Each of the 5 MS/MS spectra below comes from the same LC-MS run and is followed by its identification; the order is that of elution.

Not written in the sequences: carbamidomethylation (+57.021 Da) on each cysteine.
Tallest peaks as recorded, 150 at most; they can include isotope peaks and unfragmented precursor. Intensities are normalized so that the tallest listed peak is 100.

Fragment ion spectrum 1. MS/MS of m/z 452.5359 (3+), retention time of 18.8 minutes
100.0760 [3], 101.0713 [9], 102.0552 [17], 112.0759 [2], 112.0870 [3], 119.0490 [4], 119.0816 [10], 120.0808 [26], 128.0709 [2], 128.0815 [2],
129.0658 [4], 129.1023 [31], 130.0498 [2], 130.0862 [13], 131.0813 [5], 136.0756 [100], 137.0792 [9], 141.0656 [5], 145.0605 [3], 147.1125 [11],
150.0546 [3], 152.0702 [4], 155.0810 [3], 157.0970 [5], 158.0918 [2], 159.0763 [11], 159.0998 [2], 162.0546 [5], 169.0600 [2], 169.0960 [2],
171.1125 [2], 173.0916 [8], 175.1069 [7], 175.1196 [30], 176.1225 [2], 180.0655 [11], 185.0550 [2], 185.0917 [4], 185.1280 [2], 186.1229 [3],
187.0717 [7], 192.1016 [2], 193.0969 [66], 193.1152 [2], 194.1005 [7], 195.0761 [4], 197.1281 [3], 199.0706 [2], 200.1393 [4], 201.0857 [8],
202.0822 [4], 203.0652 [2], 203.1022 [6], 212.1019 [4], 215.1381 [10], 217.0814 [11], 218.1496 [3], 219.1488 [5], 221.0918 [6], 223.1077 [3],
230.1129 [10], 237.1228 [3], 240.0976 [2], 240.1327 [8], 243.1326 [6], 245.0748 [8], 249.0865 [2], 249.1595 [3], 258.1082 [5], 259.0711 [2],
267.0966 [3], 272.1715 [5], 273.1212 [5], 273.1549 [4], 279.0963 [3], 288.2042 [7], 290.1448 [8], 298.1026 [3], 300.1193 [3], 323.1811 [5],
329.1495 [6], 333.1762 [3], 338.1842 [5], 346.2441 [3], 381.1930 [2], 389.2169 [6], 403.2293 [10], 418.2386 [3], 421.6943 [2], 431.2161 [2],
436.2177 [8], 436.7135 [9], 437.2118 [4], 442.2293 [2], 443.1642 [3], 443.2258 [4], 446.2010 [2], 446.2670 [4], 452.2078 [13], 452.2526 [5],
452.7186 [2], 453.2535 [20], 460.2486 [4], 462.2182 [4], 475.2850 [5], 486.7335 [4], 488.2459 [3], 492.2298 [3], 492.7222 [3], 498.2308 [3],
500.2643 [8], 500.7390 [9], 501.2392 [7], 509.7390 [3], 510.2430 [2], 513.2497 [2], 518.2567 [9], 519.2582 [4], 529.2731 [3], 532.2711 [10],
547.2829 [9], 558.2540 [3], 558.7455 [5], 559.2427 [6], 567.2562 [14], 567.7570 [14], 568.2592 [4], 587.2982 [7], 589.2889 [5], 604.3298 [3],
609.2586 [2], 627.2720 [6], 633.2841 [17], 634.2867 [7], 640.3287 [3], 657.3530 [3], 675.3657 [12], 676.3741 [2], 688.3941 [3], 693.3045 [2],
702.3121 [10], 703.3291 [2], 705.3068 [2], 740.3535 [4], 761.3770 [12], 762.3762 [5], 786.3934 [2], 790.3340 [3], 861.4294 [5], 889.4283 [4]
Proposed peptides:
1. GYDEQKDEVDR at M+2 | 99%
Matched intensity: 41%; Cleavages seen: 9 of 10; Precursor neutral mass: 1354.586 Da (M+2 peak)
Peak identities: imm. Y 136.0756, a2 193.0969, y1 175.1196, y5 633.2841, imm. E 102.0552, y9++ 567.2562, y9++ isotope 567.7570, y6 761.3770, y7-NH3++ 436.7135, y8-H2O++ 500.7390, imm. Q 101.0713, imm. Y isotope 137.0792, y4 518.2567, y2 290.1448, y7-H2O++ 436.2177, a2 isotope 194.1005, y5 isotope 634.2867, y8-H2O++ isotope 501.2392, b2 221.0918, y3 389.2169, y9-NH3++ isotope 559.2427, y2-NH3 273.1212, y9-NH3++ 558.7455, y6 isotope 762.3762, y9++ 2nd isotope 568.2592, y7-NH3++ isotope 437.2118, y7 889.4283, y4 isotope 519.2582, imm. R-NH3 112.0870, y9-H2O++ 558.2540, y8++ 509.7390, y1-NH3 158.0918, y6++ 381.1930, y1 isotope 176.1225, y8++ isotope 510.2430

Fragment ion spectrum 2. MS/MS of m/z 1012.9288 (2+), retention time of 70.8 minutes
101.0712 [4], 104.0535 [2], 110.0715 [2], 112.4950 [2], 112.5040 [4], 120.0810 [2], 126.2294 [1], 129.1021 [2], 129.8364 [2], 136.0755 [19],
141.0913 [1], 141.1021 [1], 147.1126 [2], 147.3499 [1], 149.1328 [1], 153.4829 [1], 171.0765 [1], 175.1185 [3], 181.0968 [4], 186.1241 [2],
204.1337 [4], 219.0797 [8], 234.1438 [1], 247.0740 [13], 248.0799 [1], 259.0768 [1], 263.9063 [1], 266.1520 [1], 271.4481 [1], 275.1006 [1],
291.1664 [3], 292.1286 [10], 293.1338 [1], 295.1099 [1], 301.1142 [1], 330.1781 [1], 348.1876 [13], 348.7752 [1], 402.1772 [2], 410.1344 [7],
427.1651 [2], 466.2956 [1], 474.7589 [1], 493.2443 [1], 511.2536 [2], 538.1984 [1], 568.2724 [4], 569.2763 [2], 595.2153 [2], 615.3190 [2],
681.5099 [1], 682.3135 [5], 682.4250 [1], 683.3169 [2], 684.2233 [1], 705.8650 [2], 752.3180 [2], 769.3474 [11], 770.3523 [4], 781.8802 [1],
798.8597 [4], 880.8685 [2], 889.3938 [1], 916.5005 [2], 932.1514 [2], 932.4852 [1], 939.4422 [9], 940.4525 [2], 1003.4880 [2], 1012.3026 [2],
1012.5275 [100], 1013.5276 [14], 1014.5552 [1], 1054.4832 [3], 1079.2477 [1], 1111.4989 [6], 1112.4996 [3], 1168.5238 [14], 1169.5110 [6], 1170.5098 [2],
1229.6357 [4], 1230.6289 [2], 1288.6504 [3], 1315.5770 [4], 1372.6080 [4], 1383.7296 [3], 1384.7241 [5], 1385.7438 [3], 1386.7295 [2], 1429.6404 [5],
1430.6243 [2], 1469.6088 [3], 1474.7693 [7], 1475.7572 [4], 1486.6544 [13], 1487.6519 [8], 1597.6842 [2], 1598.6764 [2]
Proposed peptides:
1. DMYQGGGFGGDGLSNGYGSGK at M+1 | 99%
Matched intensity: 50%; Cleavages seen: 18 of 20; Precursor neutral mass: 2023.843 Da (M+1 peak)
Peak identities: imm. Y 136.0755, y13 1168.5238, y17 1486.6544, y4 348.1876, b2 247.0740, y8 769.3474, YQ internal 292.1286, y10 939.4422, y17 isotope 1487.6519, a2 219.0797, b3 410.1344, y12 1111.4989, y16 1429.6404, y7 682.3135, y8 isotope 770.3523, y14 1315.5770, y15 1372.6080, y6 568.2724, y2 204.1337, y18-H2O++ 798.8597, imm. Q 101.0712, y12 isotope 1112.4996, y3 291.1664, y11 1054.4832, y17-NH3 1469.6088, y7 isotope 683.3169, y10 isotope 940.4525, b5 595.2153, y5 511.2536, y18-NH3 isotope 1598.6764, imm. M 104.0535, y1-H2O 129.1021, imm. F 120.0810, y6 isotope 569.2763, y18-NH3 1597.6842, y8-NH3 752.3180, y1 147.1126, y19-NH3++ 880.8685, y2-H2O 186.1241, b2 isotope 248.0799, y19++ 889.3938, y5-H2O 493.2443, y4-H2O 330.1781, MY internal 295.1099, b4 538.1984, YQ internal isotope 293.1338

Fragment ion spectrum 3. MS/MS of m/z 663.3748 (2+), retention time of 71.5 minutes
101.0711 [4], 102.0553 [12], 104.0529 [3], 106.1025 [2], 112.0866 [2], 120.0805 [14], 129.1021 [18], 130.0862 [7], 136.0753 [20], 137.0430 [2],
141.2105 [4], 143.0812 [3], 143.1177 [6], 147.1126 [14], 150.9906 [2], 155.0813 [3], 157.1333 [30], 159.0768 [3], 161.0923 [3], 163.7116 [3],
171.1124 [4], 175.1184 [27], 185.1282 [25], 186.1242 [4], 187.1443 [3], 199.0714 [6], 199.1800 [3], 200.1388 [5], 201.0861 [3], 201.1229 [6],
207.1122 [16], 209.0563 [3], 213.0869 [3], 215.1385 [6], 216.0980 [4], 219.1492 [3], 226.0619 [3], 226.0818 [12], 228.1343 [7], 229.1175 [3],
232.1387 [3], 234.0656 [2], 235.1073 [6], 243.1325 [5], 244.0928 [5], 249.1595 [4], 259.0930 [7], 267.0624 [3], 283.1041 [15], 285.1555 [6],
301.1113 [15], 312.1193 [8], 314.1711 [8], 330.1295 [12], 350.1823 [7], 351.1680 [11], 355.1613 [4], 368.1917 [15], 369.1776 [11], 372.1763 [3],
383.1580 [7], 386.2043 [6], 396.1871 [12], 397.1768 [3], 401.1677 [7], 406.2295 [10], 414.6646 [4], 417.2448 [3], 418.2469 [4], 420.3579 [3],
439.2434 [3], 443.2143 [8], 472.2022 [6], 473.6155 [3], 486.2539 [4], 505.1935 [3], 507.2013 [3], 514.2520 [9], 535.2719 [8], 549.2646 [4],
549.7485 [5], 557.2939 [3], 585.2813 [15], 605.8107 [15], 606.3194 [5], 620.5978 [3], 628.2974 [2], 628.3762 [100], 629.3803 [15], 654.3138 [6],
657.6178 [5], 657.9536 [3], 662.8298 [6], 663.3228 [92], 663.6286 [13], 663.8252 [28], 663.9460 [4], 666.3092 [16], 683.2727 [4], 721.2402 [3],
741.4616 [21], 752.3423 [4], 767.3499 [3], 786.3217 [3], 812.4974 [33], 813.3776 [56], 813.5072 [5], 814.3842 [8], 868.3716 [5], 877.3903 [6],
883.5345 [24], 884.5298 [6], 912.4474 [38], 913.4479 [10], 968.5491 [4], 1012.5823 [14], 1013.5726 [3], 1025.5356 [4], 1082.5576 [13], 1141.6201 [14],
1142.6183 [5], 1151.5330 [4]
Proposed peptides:
1. AIEEAAIPVVTGR | 99%
Precursor error: -0.0 ppm; Matched intensity: 34%; Cleavages seen: 8 of 12; Precursor neutral mass: 1324.735 Da
Peak identities: y6 628.3762, y8 812.4974, a2 157.1333, y1 175.1184, b2 185.1282, y9 883.5345, y7 741.4616, b6 585.2813, y6 isotope 629.3803, y10 1012.5823, y11 1141.6201, EEA internal 330.1295, imm. E 102.0553, b5 514.2520, b4 443.2143, EEA-H2O internal 312.1193, b3 314.1711, EEAA internal 401.1677, y8 isotope 813.5072, y11 isotope 1142.6183, a5 486.2539, a6 557.2939, IEE internal 372.1763, y2 232.1387, imm. R-NH3 112.0866

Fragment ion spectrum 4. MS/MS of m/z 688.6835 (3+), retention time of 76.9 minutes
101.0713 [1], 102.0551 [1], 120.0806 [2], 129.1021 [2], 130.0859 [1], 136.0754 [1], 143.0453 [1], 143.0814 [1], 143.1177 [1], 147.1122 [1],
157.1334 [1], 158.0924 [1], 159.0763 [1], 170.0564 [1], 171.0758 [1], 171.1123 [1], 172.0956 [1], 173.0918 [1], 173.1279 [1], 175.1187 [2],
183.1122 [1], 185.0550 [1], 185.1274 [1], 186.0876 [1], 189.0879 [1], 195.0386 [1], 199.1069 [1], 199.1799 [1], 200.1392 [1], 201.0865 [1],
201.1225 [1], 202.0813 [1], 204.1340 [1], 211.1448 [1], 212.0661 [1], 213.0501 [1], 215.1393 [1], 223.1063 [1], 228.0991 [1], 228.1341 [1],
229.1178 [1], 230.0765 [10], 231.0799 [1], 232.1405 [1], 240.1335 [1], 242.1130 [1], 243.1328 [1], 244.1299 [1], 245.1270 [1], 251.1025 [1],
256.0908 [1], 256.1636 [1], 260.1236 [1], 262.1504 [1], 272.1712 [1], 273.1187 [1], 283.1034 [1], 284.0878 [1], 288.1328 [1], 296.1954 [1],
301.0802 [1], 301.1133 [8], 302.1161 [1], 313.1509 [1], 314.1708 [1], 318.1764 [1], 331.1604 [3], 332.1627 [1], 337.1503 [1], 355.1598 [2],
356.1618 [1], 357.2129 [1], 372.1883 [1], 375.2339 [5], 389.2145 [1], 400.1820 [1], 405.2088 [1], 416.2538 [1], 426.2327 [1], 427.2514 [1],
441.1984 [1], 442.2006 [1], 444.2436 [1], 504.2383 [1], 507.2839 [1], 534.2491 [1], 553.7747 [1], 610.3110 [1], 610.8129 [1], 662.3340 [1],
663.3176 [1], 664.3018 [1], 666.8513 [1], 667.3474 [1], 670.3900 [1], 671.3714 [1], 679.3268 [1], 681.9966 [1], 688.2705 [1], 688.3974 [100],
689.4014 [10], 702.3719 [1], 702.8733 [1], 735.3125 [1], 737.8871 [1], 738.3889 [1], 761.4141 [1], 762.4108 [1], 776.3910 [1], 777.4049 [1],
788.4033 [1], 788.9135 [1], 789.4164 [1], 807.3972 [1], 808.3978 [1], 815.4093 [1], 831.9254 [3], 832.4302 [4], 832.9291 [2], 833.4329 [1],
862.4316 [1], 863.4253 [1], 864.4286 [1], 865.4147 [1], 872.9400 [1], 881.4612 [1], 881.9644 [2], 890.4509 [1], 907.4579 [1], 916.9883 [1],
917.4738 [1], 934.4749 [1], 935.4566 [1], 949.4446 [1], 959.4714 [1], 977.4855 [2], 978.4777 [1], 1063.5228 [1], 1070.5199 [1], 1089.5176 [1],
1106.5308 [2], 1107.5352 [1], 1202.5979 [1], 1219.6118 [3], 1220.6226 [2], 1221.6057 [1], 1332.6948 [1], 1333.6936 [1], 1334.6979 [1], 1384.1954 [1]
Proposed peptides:
1. DNAVSTAAILESEVKESNGK at M+2 | 99%
Matched intensity: 35%; Cleavages seen: 17 of 19; Precursor neutral mass: 2063.029 Da (M+2 peak)
Peak identities: b2 230.0765, b3 301.1133, y16++ isotope 832.4302, y16++ 831.9254, y11 1219.6118, STAA internal 331.1604, y10 1106.5308, y9 977.4855, y11 isotope 1220.6226, y1-H2O 129.1021, y16++ 2nd isotope 832.9291, y17++ isotope 881.9644, y10 isotope 1107.5352, EV-CO internal 201.1225, AV-CO internal 143.1177, SEVK internal 444.2436, a2 202.0813, y13++ isotope 702.8733, y1 147.1122, STA-H2O internal 242.1130, y17++ 881.4612, b2-NH3 213.0501, b2 isotope 231.0799, y8 890.4509, y14++ isotope 738.3889, y4 405.2088, b3 isotope 302.1161, b4 400.1820, y12++ isotope 667.3474, STA internal 260.1236, y14++ 737.8871, TAA internal 244.1299, y13++ 702.3719, y12++ 666.8513, y11++ 610.3110, a3 273.1187, b2-H2O 212.0661, y2 204.1340, y15++ 788.4033, y12 1332.6948, y12 isotope 1333.6936, b3-H2O 283.1034, imm. E 102.0551, LE internal 243.1328, AA internal 143.0814, y3 318.1764, y1-NH3 130.0859, y5 534.2491, y11-NH3 1202.5979, b3-NH3 284.0878, y7 761.4141, EV internal 229.1178, y11++ isotope 610.8129, AI internal 185.1274, AILE internal 427.2514, AV internal 171.1123, NA internal 186.0876, a4 372.1883, b17++ 872.9400, y18++ 916.9883, TA internal 173.0918, NA-CO internal 158.0924, y7 isotope 762.4108, AAI internal 256.1636, ST-H2O internal 171.0758, y16++ 3rd isotope 833.4329, y12 2nd isotope 1334.6979, LE-CO internal 215.1393, y9-H2O 959.4714, STAA internal isotope 332.1627, AI-CO internal 157.1334, EVK internal 357.2129, ST internal 189.0879, y10++ 553.7747

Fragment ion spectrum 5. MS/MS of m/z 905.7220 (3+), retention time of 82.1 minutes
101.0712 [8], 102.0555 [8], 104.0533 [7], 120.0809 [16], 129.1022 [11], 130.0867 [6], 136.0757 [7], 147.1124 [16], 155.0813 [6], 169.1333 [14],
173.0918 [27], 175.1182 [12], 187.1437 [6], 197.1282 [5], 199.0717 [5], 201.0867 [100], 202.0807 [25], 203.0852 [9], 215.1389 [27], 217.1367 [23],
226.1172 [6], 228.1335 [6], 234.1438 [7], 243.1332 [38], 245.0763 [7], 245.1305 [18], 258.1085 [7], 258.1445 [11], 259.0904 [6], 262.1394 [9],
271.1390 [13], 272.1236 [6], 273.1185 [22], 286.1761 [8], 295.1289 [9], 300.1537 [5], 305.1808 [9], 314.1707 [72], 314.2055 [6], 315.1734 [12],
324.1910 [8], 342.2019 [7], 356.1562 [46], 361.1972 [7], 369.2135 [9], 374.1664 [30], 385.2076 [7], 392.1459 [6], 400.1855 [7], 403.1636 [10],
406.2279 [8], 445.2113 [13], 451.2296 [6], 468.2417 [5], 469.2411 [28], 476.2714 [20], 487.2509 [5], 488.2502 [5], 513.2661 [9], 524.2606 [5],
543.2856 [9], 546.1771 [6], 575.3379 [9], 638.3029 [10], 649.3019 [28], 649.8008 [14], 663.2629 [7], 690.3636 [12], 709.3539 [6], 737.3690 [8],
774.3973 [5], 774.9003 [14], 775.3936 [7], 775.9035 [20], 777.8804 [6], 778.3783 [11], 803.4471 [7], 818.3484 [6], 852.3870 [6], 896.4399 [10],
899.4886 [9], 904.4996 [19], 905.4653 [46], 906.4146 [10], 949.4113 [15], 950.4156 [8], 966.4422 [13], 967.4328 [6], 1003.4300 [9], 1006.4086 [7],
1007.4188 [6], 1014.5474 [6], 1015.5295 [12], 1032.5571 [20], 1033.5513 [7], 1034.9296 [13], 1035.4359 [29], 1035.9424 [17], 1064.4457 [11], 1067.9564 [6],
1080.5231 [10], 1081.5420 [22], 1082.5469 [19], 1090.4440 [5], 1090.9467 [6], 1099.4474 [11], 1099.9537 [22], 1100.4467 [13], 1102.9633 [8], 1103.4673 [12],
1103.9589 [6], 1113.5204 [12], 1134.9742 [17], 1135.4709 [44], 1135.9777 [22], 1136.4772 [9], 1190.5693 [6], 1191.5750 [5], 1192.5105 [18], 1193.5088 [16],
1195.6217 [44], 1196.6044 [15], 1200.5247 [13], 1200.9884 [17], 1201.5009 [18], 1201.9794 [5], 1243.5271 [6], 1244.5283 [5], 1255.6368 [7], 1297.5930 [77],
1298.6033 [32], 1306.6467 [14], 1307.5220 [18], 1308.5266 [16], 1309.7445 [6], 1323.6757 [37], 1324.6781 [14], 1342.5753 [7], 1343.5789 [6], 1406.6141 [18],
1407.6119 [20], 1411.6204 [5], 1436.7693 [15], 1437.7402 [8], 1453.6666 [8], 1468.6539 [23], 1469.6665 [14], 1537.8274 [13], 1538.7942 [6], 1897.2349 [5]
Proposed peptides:
1. AELMAEGDFDEVVDGADCVM[Oxidation]HTASK at M+2 | 99%
Matched intensity: 34%; Cleavages seen: 17 of 24; Precursor neutral mass: 2714.144 Da (M+2 peak)
Peak identities: b2 201.0867, b3 314.1707, y10 1135.4709, y19++ isotope 1035.4359, a2 173.0918, y20++ isotope 1099.9537, b13 isotope 1407.6119, y11 1192.5105, b12 1307.5220, b13 1406.6141, y21++ 1134.9742, y19++ 2nd isotope 1035.9424, b12 isotope 1308.5266, y1 147.1124, y11 isotope 1193.5088, imm. F 120.0809, y8 949.4113, y20++ 2nd isotope 1100.4467, y19++ 1034.9296, b4 445.2113, b3 isotope 315.1734, y21-CH4SO++ isotope 1103.4673, y20++ 1099.4474, y1-H2O 129.1022, y9 1064.4457, y10 isotope 1136.4772, y5 543.2856, y3 305.1808, y21-CH4SO++ 1102.9633, y4 406.2279, imm. E 102.0555, a3 286.1761, y8 isotope 950.4156, y18++ 1006.4086, AEG internal 258.1085, y2 234.1438, imm. M 104.0533, y1-NH3 130.0867, y12-CH4SO 1243.5271, VDG internal 272.1236, y20-H2O++ isotope 1090.9467, FDE internal 392.1459, y12-CH4SO isotope 1244.5283, y20-H2O++ 1090.4440

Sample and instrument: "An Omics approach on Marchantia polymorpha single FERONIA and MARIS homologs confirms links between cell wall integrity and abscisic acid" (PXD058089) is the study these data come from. Sample origin: Marchantia polymorpha. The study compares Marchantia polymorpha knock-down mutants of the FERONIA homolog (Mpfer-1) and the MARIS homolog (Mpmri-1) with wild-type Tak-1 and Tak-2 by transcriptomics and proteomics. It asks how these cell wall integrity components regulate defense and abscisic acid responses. Conditions of this sample: run type: fraction series; material: thallus with rhizoids; pooled conditions: Tak-1, Tak-2, Mpfer-1, Mpmri-1; extract: strong cation exchange fractionation; fraction: SCX fraction 5. The digest was prepared with trypsin. Tandem mass spectra were obtained on Q Exactive Plus by means of HCD fragmentation.